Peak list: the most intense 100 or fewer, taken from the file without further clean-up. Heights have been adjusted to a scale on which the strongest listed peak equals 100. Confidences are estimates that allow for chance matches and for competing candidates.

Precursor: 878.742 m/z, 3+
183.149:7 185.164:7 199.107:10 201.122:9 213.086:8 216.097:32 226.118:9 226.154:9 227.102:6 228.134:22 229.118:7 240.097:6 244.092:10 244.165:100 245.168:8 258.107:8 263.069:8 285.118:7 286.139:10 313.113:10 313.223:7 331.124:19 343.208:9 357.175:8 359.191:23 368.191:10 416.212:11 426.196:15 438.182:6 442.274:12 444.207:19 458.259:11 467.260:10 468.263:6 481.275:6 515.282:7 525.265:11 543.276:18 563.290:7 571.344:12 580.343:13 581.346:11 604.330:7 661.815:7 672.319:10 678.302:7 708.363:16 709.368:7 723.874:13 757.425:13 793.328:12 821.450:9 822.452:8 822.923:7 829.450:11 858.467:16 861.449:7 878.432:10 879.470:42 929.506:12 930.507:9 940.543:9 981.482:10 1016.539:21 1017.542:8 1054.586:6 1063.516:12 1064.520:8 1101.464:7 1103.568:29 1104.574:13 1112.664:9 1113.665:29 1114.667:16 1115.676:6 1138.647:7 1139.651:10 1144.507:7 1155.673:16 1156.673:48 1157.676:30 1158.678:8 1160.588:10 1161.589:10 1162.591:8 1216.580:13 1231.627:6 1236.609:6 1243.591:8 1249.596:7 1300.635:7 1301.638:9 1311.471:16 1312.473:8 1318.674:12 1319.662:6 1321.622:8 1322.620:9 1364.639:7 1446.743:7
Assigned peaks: 244.17 is y2 +PK, 359.19 is y3 +D, 458.26 is y4 +V, 571.34 is y5 +L, 757.43 is y6 +W, 858.47 is y7 +T, 929.51 is y8 +A, 1016.54 is y9 +S, 1103.57 is y10 +S, 1231.63 is y11 +Q, 216.10 is b3 +SAG, 331.12 is b4 +D, 444.21 is b5 +L, 543.28 is b6 +V, 672.32 is b7 +E, 1101.46 is b11, 226.15 is y2-H2O, 1301.64 is y12-NH3, 313.11 is b4-H2O, 426.20 is b5-H2O, 525.27 is b6-H2O, 416.21 is a5, 515.28 is a6, 201.12 is internal-DL-CO, 213.09 is internal-DP, 229.12 is internal-DL, 240.10 is internal-EQ-H2O, 244.09 is internal-AGD, 258.11 is internal-EQ, 286.14 is internal-GDL, 357.18 is internal-VEQ, 245.17 is y2 isotope, 930.51 is y8 isotope, 1017.54 is y9 isotope, 1104.57 is y10 isotope
Proposed sequence: SAGDLVEQEGDSQSQSSATWLVDPK
Assignment confidence: 99%
Modifications: none | Chemical formula: C110H172N30O45 | From protein: Ankyrin repeat and sterile alpha motif domain containing 1A (ANKS1A, A0A671Y574) | Species: Sparus aurata | Observed mass: 2633.204 Da | Residues whose order the peaks leave open: S1-G3, Q8-D11, S12-S14, P24-K25
Likely co-fragmented peptide: LNYDWSDANLGYPAR [z=2] - 228.13 is b2, 343.21 is y3, 563.29 is y5, 861.45 is y8, 1063.52 is y10, 1249.60 is y11

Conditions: Sample species: Sparus aurata. The sample: material: skin mucus; treatment: hypoxia. The proteins were cleaved with trypsin. Instrument | Q Exactive.